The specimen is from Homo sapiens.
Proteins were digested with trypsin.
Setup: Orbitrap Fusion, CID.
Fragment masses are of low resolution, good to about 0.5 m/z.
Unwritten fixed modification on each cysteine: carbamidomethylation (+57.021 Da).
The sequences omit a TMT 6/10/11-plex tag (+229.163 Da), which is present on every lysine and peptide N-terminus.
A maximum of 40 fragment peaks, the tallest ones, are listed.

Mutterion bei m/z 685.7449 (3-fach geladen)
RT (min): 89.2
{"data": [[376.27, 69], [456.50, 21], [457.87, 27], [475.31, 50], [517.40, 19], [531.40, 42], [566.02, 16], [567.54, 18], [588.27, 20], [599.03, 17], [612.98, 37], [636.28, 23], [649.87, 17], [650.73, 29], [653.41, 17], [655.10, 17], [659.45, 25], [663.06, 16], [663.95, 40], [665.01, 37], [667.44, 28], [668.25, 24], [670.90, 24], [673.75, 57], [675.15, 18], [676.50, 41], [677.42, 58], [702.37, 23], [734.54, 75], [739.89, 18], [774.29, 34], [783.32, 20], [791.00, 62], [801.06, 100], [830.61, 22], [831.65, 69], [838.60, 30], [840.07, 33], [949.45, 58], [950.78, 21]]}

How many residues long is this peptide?
11 residues long.

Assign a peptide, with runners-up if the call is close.
KQAQFYENIVK - firm, 99%

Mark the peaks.
- 376.27: y1
- 457.87: b4^2
- 475.31: y2
- 531.40: b5^2
- 588.27: y3
- 612.98: b6^2
- 670.90: y9^2
- 677.42: b7^2
- 702.37: y4
- 734.54: b8^2
- 791.00: b9^2
- 831.65: y5 or b10-H2O^2

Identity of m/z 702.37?
The peak at m/z 702.37 is the ion y4, which here means the last 4 residues (NIVK), charge 1+.